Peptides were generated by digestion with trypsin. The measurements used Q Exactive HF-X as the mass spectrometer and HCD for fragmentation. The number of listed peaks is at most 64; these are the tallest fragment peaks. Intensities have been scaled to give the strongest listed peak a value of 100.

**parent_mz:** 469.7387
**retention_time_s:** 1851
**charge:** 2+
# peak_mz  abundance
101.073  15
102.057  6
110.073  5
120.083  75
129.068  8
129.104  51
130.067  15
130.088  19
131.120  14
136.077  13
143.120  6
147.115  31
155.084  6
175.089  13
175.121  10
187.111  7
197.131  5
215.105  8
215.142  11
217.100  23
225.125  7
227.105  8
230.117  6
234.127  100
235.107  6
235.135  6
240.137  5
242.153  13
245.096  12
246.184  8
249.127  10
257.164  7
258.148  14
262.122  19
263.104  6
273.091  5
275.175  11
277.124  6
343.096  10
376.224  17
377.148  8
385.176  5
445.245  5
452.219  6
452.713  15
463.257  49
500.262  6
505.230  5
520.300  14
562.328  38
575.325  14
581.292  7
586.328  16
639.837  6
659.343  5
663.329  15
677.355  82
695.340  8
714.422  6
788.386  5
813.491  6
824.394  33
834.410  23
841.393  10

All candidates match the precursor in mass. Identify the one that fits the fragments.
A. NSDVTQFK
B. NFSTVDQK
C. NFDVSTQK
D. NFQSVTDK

Answer: C
Matches among the b and y ions: 1 for A, 4 for B, 8 for C and 3 for D.

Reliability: confident, 99%
Assignments:
147.115 y1
275.175 y2
376.224 y3
463.257 y4
562.328 y5
677.355 y6
262.122 b2
377.148 b3
129.104 y1-H2O
130.088 y1-NH3
257.164 y2-H2O
258.148 y2-NH3
445.245 y4-H2O
659.343 y6-H2O
245.096 b2-NH3
234.127 a2
187.111 internal-VS
215.105 internal-DV
230.117 internal-TQ
263.104 internal-FD
101.073 Imm-Q
120.083 Imm-F